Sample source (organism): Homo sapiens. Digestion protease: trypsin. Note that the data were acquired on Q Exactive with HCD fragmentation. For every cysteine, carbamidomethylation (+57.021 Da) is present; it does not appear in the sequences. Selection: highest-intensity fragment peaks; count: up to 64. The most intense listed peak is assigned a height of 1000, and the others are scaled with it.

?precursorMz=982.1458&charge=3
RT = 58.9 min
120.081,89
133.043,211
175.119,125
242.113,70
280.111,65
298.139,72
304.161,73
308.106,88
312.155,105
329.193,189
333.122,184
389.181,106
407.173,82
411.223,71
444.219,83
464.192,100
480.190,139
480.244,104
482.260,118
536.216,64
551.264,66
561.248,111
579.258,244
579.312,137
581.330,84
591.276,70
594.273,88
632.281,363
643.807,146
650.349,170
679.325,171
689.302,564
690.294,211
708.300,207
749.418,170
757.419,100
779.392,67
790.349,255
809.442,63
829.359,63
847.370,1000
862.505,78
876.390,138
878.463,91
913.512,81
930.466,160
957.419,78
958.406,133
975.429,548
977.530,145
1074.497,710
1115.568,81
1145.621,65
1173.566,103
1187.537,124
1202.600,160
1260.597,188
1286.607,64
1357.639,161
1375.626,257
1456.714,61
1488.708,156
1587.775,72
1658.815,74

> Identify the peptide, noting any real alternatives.
TACFVEPAPDVVAVLDSVVQGTGPACER
How sure: near certain

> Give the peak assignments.
  120.081 imm. F
  133.043 imm. C(cam)
  175.119 y1
  280.111 int CF-CO
  298.139 int EPA
  304.161 y2
  308.106 int CF
  312.155 int PDV
  333.122 b3
  407.173 int CFV
  411.223 int PDVV
  464.192 y3
  480.190 b4
  480.244 int PAPDV
  482.260 int PDVVA
  536.216 int CFVE
  551.264 a5
  561.248 b5-H2O
  579.258 b5
  579.312 int PAPDVV
  581.330 int PDVVAV
  632.281 y5
  689.302 y6
  690.294 b6-H2O
  708.300 b6
  790.349 y7
  829.359 y8-H2O
  847.370 y8
  876.390 b8
  957.419 y9-H2O
  958.406 y9-NH3
  975.429 y9
  1074.497 y10
  1173.566 y11
  1187.537 b11
  1260.597 y12
  1286.607 b12
  1357.639 b13
  1375.626 y13
  1456.714 b14
  1488.708 y14
  1587.775 y15
  1658.815 y16